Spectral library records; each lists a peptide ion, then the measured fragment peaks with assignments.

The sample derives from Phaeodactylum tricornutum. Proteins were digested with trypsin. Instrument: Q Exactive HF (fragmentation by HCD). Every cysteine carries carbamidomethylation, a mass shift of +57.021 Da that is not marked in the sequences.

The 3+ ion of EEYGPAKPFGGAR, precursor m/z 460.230
604.320 (100) y6
136.076 (88) immonium Y
129.102 (74)
648.330 (28)
175.119 (24) y1
547.283 (22)
808.420 (19)
231.097 (17) a2
120.081 (17) immonium F
127.086 (15) GP-CO internal
155.081 (15) GP internal
507.267 (13) y5
157.134 (13)
737.381 (12)
360.199 (12) y4
200.138 (12) AK internal
244.093 (12)
147.112 (11)
803.444 (11) y8
732.414 (10) y7
479.267 (10) y10 2+
407.155 (10)
226.118 (9) GPA internal
195.076 (9)
102.055 (9) a1
169.098 (9) PA internal
561.768 (9)
297.192 (9) PAK internal
300.840 (9)
213.086 (8)
315.129 (8)
130.086 (8)
302.664 (8) y6 2+
185.129 (8)
241.082 (7) b2-H2O
218.151 (7)
331.234 (7)
173.129 (7)
366.712 (6) y7 2+
635.299 (6)
159.076 (6)
141.102 (6) PA-CO internal
167.081 (6)
478.193 (6)
761.411 (6)
158.092 (5) y1-NH3
119.049 (5)
622.354 (5)
116.071 (5)
254.150 (5)
131.081 (5)
450.756 (5) y9 2+
587.295 (5) y6-NH3
302.197 (5)
197.129 (5)
259.092 (5) b2
619.337 (4)
217.134 (4)
141.066 (4)
804.459 (4)
115.087 (4)
494.295 (4)
361.191 (4)
181.097 (4)
Estimated probability: 0.99